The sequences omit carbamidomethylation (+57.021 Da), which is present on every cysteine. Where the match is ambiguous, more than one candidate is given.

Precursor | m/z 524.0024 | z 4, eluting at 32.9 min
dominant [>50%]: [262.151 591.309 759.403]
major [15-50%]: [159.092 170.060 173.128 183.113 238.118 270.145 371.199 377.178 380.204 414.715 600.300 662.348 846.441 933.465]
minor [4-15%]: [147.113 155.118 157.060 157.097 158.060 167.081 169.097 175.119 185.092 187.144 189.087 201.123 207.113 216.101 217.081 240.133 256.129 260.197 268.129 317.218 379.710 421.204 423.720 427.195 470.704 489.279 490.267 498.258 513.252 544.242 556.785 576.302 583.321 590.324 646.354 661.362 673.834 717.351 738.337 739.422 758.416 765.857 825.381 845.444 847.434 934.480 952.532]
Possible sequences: {"WEKTDSFSCNVRHEGLK": "secure"}
Modified residues: only the fixed ones
Monoisotopic mass: 2091.9796 Da
Precursor mass error: +0.4 ppm
Observed mass: 2091.980 Da
Assignments:
| m/z | ion |
|---|---|
| 147.113 | y1 |
| 159.092 | imm. W |
| 260.197 | y2 |
| 317.218 | y3 |
| 427.195 | b3-NH3 |
| 556.785 | y9^2 |
| 583.321 | y5 |
| 600.300 | y10^2 |
| 673.834 | y11^2 |
| 717.351 | y12^2 |
| 739.422 | y6 |
| 765.857 | y13-H2O^2 |
| 825.381 | y14^2 |
| 952.532 | y8 |

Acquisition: The digestion used trypsin. Setup: Q Exactive, HCD.